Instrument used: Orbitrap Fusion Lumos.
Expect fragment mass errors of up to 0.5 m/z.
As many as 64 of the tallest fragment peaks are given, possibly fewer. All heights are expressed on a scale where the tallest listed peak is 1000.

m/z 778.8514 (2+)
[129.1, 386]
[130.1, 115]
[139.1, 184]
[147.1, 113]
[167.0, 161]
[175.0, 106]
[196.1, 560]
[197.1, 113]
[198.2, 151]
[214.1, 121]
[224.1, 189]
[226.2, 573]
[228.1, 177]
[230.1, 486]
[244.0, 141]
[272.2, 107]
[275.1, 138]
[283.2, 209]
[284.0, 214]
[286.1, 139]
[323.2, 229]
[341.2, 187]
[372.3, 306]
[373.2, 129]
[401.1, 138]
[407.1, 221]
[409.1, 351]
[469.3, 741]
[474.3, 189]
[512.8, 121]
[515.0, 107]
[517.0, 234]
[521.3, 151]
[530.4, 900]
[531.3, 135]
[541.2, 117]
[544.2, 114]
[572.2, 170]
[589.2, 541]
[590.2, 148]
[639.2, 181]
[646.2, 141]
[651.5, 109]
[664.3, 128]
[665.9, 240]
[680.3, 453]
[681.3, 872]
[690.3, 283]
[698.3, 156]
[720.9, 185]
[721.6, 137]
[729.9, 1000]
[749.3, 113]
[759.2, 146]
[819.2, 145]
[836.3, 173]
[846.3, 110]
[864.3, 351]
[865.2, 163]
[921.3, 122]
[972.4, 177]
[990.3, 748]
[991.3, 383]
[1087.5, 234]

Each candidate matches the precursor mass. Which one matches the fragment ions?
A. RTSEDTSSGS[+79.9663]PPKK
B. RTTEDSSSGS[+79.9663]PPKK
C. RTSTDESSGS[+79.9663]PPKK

The answer is A, RTSEDTSSGS[+79.9663]PPKK. How many b and y ions does each candidate match? 10 for A, 8 for B and 8 for C.

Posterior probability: 0.90
Alternative assignments: RSTEDTSSGS[+79.9663]PPKK (0.05)
Fragment assignments (first sequence):
- 129.1: a1 or y1-H2O
- 147.1: y1
- 230.1: a2
- 275.1: y2
- 372.3: y3
- 469.3: y4
- 474.3: b4
- 544.2: b11-H3PO4++
- 572.2: b5-NH3
- 589.2: b5
- 590.2: b5 isotope
- 690.3: b6
- 729.9: precursor-H3PO4++
- 759.2: b7-H2O
- 846.3: b8-H2O
- 864.3: b8
- 865.2: b8 isotope
- 921.3: b9
- 990.3: b10-H3PO4
- 991.3: b10-H3PO4 isotope
- 1087.5: b11-H3PO4